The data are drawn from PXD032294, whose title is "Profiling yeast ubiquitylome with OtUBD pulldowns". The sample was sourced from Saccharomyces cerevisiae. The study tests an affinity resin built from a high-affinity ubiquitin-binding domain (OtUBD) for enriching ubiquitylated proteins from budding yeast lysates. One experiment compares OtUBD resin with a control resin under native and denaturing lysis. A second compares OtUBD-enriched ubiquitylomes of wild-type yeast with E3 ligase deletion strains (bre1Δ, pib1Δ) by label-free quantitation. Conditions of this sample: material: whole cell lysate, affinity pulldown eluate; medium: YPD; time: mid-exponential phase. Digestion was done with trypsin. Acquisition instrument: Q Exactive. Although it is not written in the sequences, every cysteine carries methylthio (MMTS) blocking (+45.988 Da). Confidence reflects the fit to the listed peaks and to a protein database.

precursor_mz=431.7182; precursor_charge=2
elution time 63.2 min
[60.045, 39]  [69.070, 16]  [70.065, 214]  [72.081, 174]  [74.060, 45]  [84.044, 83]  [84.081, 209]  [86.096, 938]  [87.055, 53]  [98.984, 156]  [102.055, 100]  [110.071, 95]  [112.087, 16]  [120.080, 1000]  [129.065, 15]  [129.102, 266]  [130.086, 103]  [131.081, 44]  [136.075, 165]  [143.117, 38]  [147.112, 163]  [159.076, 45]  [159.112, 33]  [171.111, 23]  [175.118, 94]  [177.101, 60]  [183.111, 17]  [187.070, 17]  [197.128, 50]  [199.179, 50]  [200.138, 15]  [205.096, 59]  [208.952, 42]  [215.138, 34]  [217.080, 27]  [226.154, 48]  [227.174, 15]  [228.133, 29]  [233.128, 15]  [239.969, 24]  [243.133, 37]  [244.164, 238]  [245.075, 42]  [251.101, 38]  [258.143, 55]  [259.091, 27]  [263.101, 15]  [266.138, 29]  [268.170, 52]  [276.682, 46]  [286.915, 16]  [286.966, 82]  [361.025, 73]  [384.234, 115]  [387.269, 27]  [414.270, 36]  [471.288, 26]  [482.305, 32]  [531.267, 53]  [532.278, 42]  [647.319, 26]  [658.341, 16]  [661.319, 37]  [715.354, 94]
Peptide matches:
- FGEDGLPK (0.99)
Modified residues: none | Elemental formula: C39H59N9O13 | Precursor mass error: -1.6 ppm | Share of listed intensity explained: 65% | Cleavages seen: 5 of 7 | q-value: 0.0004 | Protein match: Glutamate synthase [NADH] (GLT1, Q12680) | Location: 1339-1346 | Neutral mass: 861.422 Da
Annotation:
147.112: y1
244.164: y2
414.270: y4
658.341: y6
715.354: y7
205.096: b2
129.102: y1-H2O
130.086: y1-NH3
226.154: y2-H2O
177.101: a2
143.117: internal GL-CO
159.076: internal GE-CO
171.111: internal GL
187.070: internal GE
217.080: internal ED-CO
245.075: internal ED
70.065: imm(P)
84.044: imm(E-H2O)
84.081: imm(K-NH3)
86.096: imm(L/I)
102.055: imm(E)
120.080: imm(F)